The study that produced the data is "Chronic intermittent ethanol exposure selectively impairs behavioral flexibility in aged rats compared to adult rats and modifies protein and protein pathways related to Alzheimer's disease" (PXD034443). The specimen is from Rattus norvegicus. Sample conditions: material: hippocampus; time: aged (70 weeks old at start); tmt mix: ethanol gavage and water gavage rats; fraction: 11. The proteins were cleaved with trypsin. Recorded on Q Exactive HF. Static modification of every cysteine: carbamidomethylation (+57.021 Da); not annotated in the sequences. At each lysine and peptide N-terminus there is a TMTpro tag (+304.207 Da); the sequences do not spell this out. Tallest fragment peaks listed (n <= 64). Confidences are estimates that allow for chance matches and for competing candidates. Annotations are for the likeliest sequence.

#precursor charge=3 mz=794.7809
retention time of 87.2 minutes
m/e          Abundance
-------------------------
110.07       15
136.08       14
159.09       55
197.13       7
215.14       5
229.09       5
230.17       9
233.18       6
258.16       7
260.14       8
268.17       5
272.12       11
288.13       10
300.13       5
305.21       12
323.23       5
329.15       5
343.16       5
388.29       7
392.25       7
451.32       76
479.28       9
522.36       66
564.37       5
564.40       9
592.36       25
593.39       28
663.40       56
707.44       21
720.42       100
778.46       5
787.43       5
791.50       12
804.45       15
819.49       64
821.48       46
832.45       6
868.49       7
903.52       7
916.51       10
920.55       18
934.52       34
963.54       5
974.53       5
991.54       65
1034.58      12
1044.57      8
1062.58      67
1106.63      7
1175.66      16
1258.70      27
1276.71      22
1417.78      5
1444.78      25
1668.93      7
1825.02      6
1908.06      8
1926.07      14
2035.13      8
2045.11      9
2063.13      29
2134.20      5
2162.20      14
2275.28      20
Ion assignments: 451.32 is y1+; 522.36 is y2+; 593.39 is y3+; 707.44 is y4+; 821.48 is y5+; 920.55 is y6+; 1106.63 is y7+; 392.25 is b1+; 479.28 is b2+; 592.36 is b3+; 663.40 is b4+; 720.42 is b5+; 819.49 is b6+; 934.52 is b7+; 991.54 is b8+; 1062.58 is b9+; 1175.66 is b10+; 1276.71 is b11+; 804.45 is y5-NH3+; 903.52 is y6-NH3+; 916.51 is b7-H2O+; 1044.57 is b9-H2O+; 1258.70 is b11-H2O+; 1444.78 is b12-H2O+; 564.37 is a3+; 791.50 is a6+; 963.54 is a8+; 1034.58 is a9+; 197.13 is int LT-H2O; 215.14 is int LT; 229.09 is int NN; 260.14 is int TW-CO; 272.12 is int GVD; 288.13 is int TW; 300.13 is int NNA; 329.15 is int GVDG; 343.16 is int AGVD; 159.09 is Imm-W; 305.21 is whole tag
Top hit: SSLAGVDGALTWVNNAAK
How sure: 0.99
Modifications: only the fixed ones; Molecular formula: C93[13C]14H174N24[15N]4O32; Calculated monoisotopic mass: 2381.3200 Da; Precursor error: +0.4 ppm; Intensity explained: 81%; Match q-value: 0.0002; Residues whose order the peaks leave open: none